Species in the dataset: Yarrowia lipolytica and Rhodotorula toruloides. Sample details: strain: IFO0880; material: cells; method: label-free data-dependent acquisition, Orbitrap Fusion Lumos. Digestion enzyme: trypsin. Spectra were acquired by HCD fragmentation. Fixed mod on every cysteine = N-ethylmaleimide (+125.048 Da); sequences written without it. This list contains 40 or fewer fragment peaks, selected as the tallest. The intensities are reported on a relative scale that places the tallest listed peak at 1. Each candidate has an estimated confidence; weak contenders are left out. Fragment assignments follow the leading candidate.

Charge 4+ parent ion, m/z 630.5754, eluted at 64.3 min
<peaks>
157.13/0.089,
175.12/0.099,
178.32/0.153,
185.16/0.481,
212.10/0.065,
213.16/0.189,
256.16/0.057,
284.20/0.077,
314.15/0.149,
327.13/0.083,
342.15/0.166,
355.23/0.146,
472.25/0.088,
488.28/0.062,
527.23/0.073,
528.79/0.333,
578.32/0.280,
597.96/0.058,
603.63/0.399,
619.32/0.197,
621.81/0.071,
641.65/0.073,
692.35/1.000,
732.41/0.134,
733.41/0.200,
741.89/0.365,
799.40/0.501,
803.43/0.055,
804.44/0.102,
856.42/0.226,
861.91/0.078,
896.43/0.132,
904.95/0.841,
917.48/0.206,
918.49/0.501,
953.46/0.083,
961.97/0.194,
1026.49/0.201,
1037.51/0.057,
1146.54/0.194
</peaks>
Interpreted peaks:
y1+: 175.12
y8++: 472.25
y9++: 528.79
y10++: 578.32
y11++: 692.35
y12++: 741.89
y13++: 799.40
y14++: 856.42
y15++: 904.95
y15+++: 603.63
y16++: 961.97
y16+++: 641.65
y17++: 1026.49
b2+: 213.16
b3+: 284.20
b4+: 355.23
y15-NH3++: 896.43
y16-NH3++: 953.46
a2+: 185.16
NP internal: 212.10
IAA internal: 256.16
PND internal: 327.13
Putative peptide: VIAAIENPNDVCVISARPYGHR
Estimated probability: 99%
Calculated mass: 2518.2751 Da | Share of listed intensity explained: 70% | Bonds covered: 14 of 21 | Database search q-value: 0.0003 | Source protein: Small ribosomal subunit protein uS2 (FGENESH: predicted gene_3.346, A0A061AVR2)